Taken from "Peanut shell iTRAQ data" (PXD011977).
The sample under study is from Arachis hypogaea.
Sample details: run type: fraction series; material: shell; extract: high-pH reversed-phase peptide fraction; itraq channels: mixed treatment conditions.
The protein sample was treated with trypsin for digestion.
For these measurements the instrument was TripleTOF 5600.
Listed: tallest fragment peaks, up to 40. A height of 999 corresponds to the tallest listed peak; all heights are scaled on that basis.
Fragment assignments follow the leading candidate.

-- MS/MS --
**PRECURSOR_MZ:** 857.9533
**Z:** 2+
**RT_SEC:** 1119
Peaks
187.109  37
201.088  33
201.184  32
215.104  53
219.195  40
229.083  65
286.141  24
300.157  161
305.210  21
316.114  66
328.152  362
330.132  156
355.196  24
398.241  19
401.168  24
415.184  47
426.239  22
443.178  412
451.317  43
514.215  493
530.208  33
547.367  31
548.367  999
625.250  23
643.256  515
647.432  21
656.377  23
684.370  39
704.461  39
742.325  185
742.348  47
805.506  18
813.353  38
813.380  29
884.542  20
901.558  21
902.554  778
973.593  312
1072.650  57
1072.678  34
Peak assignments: 187.109 [internal-DV-CO], 201.088 [a2+], 215.104 [internal-DV], 229.083 [b2+], 286.141 [internal-VDA], 300.157 [a3+], 305.210 [whole tag], 316.114 [internal-DAE], 328.152 [b3+], 355.196 [internal-PTGV], 401.168 [internal-DVDA], 415.184 [a4+], 443.178 [b4+], 451.317 [y1+], 514.215 [b5+], 548.367 [y2+], 625.250 [b6-H2O+], 643.256 [b6+], 647.432 [y3+], 704.461 [y4+], 742.325 [b7+], 805.506 [y5+], 813.353 [b8+], 884.542 [y6-H2O+], 902.554 [y6+], 973.593 [y7+], 1072.678 [y8+]
Candidates, best first:
1. [+42.0106]-ADVDAEVAPTGVPK[+304.2054] (confidence 99%)
Modifications: acetylation on the N-terminus and an iTRAQ 8-plex tag on K14
Error: -10.0 ppm
Backbone bonds with an ion: 12 of 13
Order taken from the database: A1-D2